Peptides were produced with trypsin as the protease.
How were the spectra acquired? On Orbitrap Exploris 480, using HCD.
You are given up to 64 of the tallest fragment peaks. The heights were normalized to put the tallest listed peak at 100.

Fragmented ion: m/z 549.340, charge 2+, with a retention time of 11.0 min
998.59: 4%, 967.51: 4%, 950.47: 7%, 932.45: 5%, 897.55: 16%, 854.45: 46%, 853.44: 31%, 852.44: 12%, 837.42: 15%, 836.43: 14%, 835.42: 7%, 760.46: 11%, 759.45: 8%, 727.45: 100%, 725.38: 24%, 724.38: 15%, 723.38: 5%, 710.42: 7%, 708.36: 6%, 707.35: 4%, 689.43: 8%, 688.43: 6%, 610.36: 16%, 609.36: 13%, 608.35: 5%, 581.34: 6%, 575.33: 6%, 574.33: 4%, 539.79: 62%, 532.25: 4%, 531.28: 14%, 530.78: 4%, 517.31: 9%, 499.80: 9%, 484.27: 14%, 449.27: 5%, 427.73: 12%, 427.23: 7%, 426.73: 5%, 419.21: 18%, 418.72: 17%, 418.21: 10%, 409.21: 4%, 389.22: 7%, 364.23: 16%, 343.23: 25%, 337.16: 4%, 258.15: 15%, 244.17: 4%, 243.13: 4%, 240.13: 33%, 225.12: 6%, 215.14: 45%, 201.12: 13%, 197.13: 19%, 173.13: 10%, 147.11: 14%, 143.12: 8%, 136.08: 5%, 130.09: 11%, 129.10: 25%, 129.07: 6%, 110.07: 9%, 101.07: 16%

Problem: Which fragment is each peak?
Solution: y1 +K 147.11, y3 +NQ 389.22, y4 +K 517.31, y6 +PI 727.45, y6++ 364.23, y8 +GI 897.55, y9 +T 998.59, y9++ 499.80, b2 +VT 201.12, b3 +G 258.15, y1-H2O 129.10, y1-NH3 130.09, y6-NH3 710.42, b3-H2O 240.13, a2 173.13, int. PIKNQ 581.34, immonium Q 101.07

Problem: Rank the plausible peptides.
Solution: VTGIPIKNQK - 0.99

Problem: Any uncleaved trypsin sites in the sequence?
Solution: 1, C-terminal to K7.

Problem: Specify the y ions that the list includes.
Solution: y1, y3, y4, y6, y8 and y9.

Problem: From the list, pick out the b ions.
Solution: b2 and b3.

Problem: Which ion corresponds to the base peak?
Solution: m/z 727.45 is identified as y6, representing the last 6 residues (PIKNQK), charge 1+.